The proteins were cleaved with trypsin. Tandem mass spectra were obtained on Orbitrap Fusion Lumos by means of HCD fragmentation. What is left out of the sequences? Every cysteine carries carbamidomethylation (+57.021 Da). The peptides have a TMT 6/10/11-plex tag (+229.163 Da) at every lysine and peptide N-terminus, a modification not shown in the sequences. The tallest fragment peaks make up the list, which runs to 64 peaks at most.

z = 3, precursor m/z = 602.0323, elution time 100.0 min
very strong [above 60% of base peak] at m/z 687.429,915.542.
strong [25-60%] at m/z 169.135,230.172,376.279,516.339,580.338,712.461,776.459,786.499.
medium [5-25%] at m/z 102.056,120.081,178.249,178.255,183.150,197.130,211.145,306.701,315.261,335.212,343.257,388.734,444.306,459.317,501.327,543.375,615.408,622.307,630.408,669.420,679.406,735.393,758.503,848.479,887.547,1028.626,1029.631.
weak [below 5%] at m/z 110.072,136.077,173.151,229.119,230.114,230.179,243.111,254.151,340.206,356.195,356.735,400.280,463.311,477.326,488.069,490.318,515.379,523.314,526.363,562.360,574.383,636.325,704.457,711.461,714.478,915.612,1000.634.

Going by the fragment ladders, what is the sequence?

Precursor record: m/z 602.0323 | charge 3+ | neutral mass 1803.075 Da.

y ladder, starting at 19.018 for water plus a proton, read from the C-terminus:
y1 376.279: +357.261 = K(+229.16)
y2 523.314: +147.035 = M(+15.99)
y3 580.338: +57.024 = G
y4 679.406: +99.068 = V
y5 776.459: +97.053 = P
Mass difference, last y ion to MH+: 1027.62 = an unresolved gap

b fragments, read from the N-terminus, starting with one proton (1.007):
b1 343.257: +342.250 = L/I with the terminal +229.16
b2 444.306: +101.049 = T
b3 543.375: +99.069 = V
b4 630.408: +87.033 = S
b5 687.429: +57.021 = G
b6 786.499: +99.070 = V
b7 915.542: +129.043 = E
b8 1028.626: +113.084 = L/I

The peptide that matches is LTVSGVELPVGM[Oxidation]K, with a calculated mass of 1803.058 Da. These steps cannot tell L from I.

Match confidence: high, 99%
Interpreted peaks:
- y(1), 376.279
- y(2), 523.314
- y(3), 580.338
- y(4), 679.406
- y(4)++, 340.206
- y(5), 776.459
- y(5)++, 388.734
- b(1), 343.257
- b(2), 444.306
- b(3), 543.375
- b(4), 630.408
- b(5), 687.429
- b(6), 786.499
- b(7), 915.542
- b(8), 1028.626
- y(2)-CH4SO, 459.317
- y(3)-CH4SO, 516.339
- y(4)-CH4SO, 615.408
- y(5)-CH4SO, 712.461
- y(5)-CH4SO++, 356.735
- b(5)-H2O, 669.420
- a(1), 315.261
- a(3), 515.379
- a(6), 758.503
- a(7), 887.547
- a(8), 1000.634
- int PV-CO, 169.135
- int LP-CO, 183.150
- int PV, 197.130
- int LP, 211.145
- int VE, 229.119
- int PVG, 254.151
- imm. E, 102.056
- tag ion, 230.172
- b(8) M+1, 1029.631